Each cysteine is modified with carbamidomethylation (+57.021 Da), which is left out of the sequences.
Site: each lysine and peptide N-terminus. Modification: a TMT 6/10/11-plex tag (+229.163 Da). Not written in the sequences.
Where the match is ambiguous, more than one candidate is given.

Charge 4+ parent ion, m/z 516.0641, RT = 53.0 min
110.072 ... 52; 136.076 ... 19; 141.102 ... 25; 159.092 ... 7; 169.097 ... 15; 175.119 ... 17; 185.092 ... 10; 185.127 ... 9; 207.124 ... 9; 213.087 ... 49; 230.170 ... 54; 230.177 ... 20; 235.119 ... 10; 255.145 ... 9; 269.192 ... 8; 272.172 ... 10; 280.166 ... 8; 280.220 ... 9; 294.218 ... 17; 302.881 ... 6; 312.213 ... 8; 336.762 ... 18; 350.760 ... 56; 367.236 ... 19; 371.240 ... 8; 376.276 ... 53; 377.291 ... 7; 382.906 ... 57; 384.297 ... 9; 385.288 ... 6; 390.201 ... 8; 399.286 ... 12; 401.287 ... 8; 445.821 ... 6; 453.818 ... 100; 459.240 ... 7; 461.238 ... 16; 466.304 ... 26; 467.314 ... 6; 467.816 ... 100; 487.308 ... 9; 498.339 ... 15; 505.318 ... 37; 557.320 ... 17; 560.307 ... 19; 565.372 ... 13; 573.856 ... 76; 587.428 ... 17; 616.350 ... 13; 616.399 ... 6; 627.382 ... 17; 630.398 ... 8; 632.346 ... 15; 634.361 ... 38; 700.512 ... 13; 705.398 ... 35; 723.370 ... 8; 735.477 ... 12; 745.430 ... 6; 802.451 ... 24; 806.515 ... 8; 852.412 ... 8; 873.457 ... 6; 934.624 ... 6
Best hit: KLPHPDLPAEEK, secure, 99%
Mass error: +1.7 ppm | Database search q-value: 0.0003 | Precursor neutral mass: 2060.227 Da | Stretches of unproven order: P5-D6
Annotation:
376.276  y1
505.318  y2
634.361  y3
705.398  y4
802.451  y5
587.428  b1
294.218  b1++
700.512  b2
350.760  b2++
399.286  b3++
934.624  b4
467.816  b4++
312.213  b4+++
573.856  b6++
382.906  b6+++
630.398  b7++
487.308  y2-H2O
616.350  y3-H2O
141.102  int PA-CO
169.097  int PA
185.092  int PD-CO
207.124  int PH-CO
213.087  int PD
235.119  int PH
110.072  imm(H)
230.170  whole tag

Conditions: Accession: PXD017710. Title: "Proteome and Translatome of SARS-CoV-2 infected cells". The sample is from Homo sapiens. Sample conditions: run type: fraction series; material: cells; fraction: 5. Proteins were proteolysed with trypsin. Spectra from Q Exactive HF, fragmentation method HCD.